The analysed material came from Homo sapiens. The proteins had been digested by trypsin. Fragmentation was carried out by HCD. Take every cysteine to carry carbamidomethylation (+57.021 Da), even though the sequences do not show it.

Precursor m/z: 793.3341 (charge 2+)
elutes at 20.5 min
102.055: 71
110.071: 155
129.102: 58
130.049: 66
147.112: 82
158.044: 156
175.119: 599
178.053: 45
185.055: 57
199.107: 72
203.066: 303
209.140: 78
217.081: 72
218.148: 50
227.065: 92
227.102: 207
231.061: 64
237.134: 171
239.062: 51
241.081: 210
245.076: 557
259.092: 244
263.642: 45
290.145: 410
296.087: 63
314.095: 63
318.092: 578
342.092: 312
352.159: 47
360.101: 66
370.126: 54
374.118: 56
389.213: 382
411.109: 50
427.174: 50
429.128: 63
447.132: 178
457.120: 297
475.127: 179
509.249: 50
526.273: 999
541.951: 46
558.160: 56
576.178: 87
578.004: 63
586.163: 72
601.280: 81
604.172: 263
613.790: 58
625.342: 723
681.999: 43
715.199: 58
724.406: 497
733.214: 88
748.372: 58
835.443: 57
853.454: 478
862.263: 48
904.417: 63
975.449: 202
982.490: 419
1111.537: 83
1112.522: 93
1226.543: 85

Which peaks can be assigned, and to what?
175.119 (y(1) +R), 290.145 (y(2) +D), 389.213 (y(3) +V), 526.273 (y(4) +H), 625.342 (y(5) +V), 724.406 (y(6) +V), 853.454 (y(7) +E), 982.490 (y(8) +E), 1111.537 (y(9) +E), 613.790 (y(10)++ +D), 158.044 (b(1) +[+42.0106]-D), 245.076 (b(2) +S), 360.101 (b(3) +D), 475.127 (b(4) +D), 604.172 (b(5) +E), 733.214 (b(6) +E), 862.263 (b(7) +E), 509.249 (y(4)-NH3), 835.443 (y(7)-H2O), 227.065 (b(2)-H2O), 342.092 (b(3)-H2O), 457.120 (b(4)-H2O), 586.163 (b(5)-H2O), 715.199 (b(6)-H2O), 130.049 (a(1)), 217.081 (a(2)), 447.132 (a(4)), 576.178 (a(5)), 185.055 (int SD-H2O), 203.066 (int SD), 209.140 (int VH-CO), 231.061 (int DD), 237.134 (int VH), 241.081 (int EE-H2O), 259.092 (int EE), 318.092 (int SDD), 352.159 (int HVD), 374.118 (int DEE), 102.055 (imm. E), 110.071 (imm. H)

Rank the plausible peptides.
[+42.0106]-DSDDEEEVVHVDR [near certain, 99%]

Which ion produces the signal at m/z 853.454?
m/z 853.454 is due to y(7), that is, the last 7 residues (EVVHVDR), charge 1+.

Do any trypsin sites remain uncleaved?
Missed sites: 0.

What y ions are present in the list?
y1, y2, y3, y4, y5, y6, y7, y8, y9 and y10.

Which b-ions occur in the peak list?
b1, b2, b3, b4, b5, b6 and b7.